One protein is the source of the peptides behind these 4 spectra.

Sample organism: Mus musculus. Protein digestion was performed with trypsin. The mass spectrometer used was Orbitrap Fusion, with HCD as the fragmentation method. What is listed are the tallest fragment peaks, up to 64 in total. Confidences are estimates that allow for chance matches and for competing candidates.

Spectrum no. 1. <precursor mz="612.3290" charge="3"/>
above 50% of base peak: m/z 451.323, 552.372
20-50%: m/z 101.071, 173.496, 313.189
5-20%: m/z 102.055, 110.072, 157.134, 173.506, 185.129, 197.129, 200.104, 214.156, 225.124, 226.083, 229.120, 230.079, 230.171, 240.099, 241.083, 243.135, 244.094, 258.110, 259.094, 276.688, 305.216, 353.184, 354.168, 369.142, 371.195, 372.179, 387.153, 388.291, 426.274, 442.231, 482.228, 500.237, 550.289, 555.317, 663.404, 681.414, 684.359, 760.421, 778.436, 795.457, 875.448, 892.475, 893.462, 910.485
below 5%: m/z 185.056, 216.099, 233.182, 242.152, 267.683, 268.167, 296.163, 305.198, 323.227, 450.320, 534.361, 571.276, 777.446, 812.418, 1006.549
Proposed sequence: IAQLEEQLDNETK[+304.2071]
Probability correct: 0.99
Alternatives: none found
Assigned peaks: 451.323 y1; 552.372 y2; 276.688 y2++; 681.414 y3; 795.457 y4; 910.485 y5; 185.129 b2; 313.189 b3; 426.274 b4; 555.317 b5; 684.359 b6; 812.418 b7; 534.361 y2-H2O; 267.683 y2-H2O++; 663.404 y3-H2O; 777.446 y4-H2O; 778.436 y4-NH3; 892.475 y5-H2O; 893.462 y5-NH3; 1006.549 y6-NH3; 296.163 b3-NH3; 157.134 a2; 200.104 int AQ; 214.156 int QL-CO; 216.099 int NE-CO; 225.124 int LE-H2O; 226.083 int NE-H2O; 229.120 int LD; 230.079 int DN; 240.099 int EQ-H2O; 241.083 int EE-H2O; 242.152 int QL; 243.135 int LE; 244.094 int NE; 258.110 int EQ; 259.094 int EE; 353.184 int QLE-H2O; 354.168 int LEE-H2O; 369.142 int EEQ-H2O; 371.195 int QLE; 372.179 int LEE; 387.153 int EEQ; 442.231 int AQLE; 500.237 int QLEE; 101.071 Q immonium; 102.055 E immonium; 305.216 intact tag

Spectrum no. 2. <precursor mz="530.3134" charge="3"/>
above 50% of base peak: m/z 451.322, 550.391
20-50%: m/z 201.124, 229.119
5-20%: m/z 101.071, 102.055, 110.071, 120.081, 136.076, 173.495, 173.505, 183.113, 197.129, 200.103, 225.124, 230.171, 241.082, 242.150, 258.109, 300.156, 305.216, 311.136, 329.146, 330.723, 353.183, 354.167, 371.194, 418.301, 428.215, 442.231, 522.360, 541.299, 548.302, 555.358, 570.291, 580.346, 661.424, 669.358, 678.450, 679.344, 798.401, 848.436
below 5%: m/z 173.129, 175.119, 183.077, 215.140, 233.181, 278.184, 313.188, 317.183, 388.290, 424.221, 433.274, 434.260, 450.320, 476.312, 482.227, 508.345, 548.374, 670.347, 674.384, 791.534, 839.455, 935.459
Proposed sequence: VEAQLQELQVK[+304.2071]
Probability correct: 0.99
Alternatives: none found
Assigned peaks: 451.322 y1; 550.391 y2; 678.450 y3; 791.534 y4; 229.119 b2; 300.156 b3; 428.215 b4; 541.299 b5; 669.358 b6; 798.401 b7; 661.424 y3-NH3; 201.124 a2; 200.103 int AQ; 242.150 int QL; 258.109 int QE; 311.136 int EAQ-H2O; 313.188 int AQL; 329.146 int EAQ; 353.183 int LQE-H2O; 371.194 int LQE; 442.231 int EAQL; 101.071 Q immonium; 102.055 E immonium; 305.216 intact tag

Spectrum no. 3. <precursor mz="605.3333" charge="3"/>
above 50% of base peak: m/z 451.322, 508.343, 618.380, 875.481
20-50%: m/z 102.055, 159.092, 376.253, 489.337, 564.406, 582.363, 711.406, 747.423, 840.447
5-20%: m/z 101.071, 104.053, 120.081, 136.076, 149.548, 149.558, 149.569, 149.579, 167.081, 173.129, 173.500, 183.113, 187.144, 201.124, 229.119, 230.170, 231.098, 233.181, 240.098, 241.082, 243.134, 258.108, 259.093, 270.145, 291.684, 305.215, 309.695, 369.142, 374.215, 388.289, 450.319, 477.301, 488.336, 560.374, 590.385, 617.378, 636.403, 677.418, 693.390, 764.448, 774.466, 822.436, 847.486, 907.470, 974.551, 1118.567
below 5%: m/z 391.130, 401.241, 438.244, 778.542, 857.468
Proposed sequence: [+304.2071]-ALEQ[+0.9840]QVEEMK[+304.2071]
Probability correct: 0.99
Alternatives: none found
Assigned peaks: 451.322 y1; 582.363 y2; 291.684 y2++; 711.406 y3; 840.447 y4; 376.253 b1; 489.337 b2; 618.380 b3; 747.423 b4; 875.481 b5; 974.551 b6; 693.390 y3-H2O; 822.436 y4-H2O; 857.468 b5-H2O; 590.385 a3; 847.486 a5; 201.124 int VE-CO; 229.119 int VE; 231.098 int EQ[+0.9840]-CO; 241.082 int EQ[+0.9840]-H2O; 243.134 int LE; 258.108 int Q[+0.9840]Q; 259.093 int EQ[+0.9840]; 101.071 Q immonium; 102.055 E immonium; 104.053 M immonium; 305.215 intact tag

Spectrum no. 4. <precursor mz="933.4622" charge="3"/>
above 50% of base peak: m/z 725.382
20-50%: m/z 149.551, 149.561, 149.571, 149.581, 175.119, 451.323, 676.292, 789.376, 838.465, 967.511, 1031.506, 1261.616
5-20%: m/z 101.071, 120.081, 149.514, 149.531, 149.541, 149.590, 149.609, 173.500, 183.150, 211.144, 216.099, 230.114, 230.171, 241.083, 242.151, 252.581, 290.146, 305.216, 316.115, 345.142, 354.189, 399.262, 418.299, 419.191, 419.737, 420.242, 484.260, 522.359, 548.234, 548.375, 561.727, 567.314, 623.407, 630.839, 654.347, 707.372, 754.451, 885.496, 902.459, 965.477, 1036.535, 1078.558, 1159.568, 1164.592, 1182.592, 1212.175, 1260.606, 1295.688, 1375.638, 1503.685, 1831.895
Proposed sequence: [+304.2071]-DFSALESQLQDTQELLQEEN[+0.9840]R
Probability correct: 0.99
Alternatives: none found
Assigned peaks: 175.119 y1; 290.146 y2; 419.191 y3; 548.234 y4; 676.292 y5; 789.376 y6; 902.459 y7; 1031.506 y8; 1159.568 y9; 1260.606 y10; 1375.638 y11; 1503.685 y12; 1831.895 y15; 420.242 b1; 567.314 b2; 654.347 b3; 725.382 b4; 838.465 b5; 967.511 b6; 1182.592 b8; 1295.688 b9; 707.372 b4-H2O; 1036.535 b7-H2O; 1164.592 b8-H2O; 216.099 int SQ; 230.114 int TQ; 242.151 int QL; 345.142 int ESQ; 101.071 Q immonium; 120.081 F immonium; 305.216 intact tag; 1261.616 y10 iso1

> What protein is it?
Myosin-9 (Myh9, Q8VDD5).